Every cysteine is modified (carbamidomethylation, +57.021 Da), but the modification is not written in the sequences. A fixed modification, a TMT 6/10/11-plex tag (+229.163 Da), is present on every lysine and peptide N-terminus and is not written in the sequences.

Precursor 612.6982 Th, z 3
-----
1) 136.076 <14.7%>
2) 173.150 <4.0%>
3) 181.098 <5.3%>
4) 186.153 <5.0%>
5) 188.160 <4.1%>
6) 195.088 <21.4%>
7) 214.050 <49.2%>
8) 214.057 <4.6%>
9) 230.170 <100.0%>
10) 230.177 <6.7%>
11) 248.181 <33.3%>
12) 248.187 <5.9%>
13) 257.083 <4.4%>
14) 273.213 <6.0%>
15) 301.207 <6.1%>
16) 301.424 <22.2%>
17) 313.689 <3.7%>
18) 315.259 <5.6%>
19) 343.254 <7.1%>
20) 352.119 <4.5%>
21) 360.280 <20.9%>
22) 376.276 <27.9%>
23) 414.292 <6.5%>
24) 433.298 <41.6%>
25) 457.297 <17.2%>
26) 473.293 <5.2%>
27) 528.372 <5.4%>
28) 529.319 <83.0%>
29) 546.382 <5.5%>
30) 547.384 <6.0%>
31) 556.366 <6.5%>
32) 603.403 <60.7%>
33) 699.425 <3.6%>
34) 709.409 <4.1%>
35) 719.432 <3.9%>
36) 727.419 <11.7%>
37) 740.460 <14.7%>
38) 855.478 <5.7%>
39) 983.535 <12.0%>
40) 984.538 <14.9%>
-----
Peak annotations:
| m/z | ion |
|---|---|
| 195.088 | int(HG) |
| 230.170 | cleaved tag |
| 273.213 | a1 |
| 301.207 | b1 |
| 376.276 | y1 |
| 414.292 | b2 |
| 433.298 | y2 |
| 528.372 | y3-H2O |
| 529.319 | b3 |
| 546.382 | y3 |
| 603.403 | y4 |
| 699.425 | a5 |
| 709.409 | b5-H2O |
| 727.419 | b5 |
| 740.460 | y5 |
| 855.478 | b7 |
| 983.535 | b8 |
| 984.538 | b8 iso1 |
Suggested sequence: ALDPTAGQLHGLGK
Probability: 99%
Other contenders: -
Precursor mass error: +3.1 ppm | Cleavages seen: 11 of 13 | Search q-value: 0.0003 | From protein: Nuclear pore membrane glycoprotein 210 (Nup210, Q9QY81) | Species: Mus musculus | Precursor neutral mass: 1835.073 Da

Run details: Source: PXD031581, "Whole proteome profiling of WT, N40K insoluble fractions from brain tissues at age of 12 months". The sample comes from Mus musculus. Hippocampus extracted with RIPA; insoluble pellet in 8 M urea/2% SDS, in-gel digestion, TMT labeling, basic pH RP-HPLC into 80 fractions, 2.5 h C18 nanoLC gradient, Q Exactive HF data-dependent MS/MS. Experimental condition: run type: fraction series; material: hippocampus; time: 12 months of age; extract: RIPA-insoluble fraction (8 M urea, 2% SDS); tmt mix: wild type and N40K transgenic; fraction: 15. The digesting enzyme was trypsin. Spectra were recorded on Q Exactive HF using HCD fragmentation.